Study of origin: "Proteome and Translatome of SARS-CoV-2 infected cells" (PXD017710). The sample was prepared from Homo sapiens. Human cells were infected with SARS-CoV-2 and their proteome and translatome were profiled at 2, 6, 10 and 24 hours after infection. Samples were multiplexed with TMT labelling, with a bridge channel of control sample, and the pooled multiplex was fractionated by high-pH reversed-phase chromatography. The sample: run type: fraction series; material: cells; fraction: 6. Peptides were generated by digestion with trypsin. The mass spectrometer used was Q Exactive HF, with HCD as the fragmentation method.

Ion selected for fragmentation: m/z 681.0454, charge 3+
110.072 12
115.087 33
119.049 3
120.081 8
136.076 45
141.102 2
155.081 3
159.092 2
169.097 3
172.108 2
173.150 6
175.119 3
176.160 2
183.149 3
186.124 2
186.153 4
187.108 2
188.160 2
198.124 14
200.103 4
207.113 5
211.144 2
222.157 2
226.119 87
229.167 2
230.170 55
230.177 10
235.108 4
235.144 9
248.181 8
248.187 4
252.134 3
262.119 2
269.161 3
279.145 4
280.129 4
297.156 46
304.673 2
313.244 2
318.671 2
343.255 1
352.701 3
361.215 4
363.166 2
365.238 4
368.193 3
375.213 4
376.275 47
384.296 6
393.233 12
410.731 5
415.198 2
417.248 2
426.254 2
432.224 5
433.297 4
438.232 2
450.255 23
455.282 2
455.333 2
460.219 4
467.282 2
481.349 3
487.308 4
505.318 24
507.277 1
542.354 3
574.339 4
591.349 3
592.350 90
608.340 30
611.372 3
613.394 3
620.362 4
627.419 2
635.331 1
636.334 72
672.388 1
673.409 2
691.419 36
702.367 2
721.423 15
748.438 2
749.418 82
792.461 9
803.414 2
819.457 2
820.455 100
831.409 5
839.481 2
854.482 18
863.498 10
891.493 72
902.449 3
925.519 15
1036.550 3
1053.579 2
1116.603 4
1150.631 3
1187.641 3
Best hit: [TMT6plex]-YGWLAAPQAYVSEK[TMT6plex], probability 0.99
Protein match: 1,4-alpha-glucan-branching enzyme (GBE1, Q04446)
Species: Homo sapiens
Residues whose order the peaks leave open: none
Marked peaks:
ion	m/z
immonium Y	136.08
internal AP-CO	141.10
immonium W	159.09
internal AP	169.10
internal QA-CO	172.11
internal VS	187.11
internal PQ-CO	198.12
internal QA	200.10
internal AY-CO	207.11
internal PQ	226.12
tag ion	230.17
internal AY	235.11
internal APQ	297.16
internal QAY	363.17
a1	365.24
internal AAPQ	368.19
y1	376.28
b1	393.23
b2	450.26
internal PQAY	460.22
y2-H2O	487.31
y2	505.32
y3-H2O	574.34
y3	592.35
a3	608.34
b3	636.33
y4-H2O	673.41
y4	691.42
a4	721.42
b4	749.42
a5	792.46
b5	820.46
y5	854.48
a6	863.50
b6	891.49
y6	925.52
y7-NH3	1036.55
y7	1053.58
b8	1116.60
y8	1150.63
b9	1187.64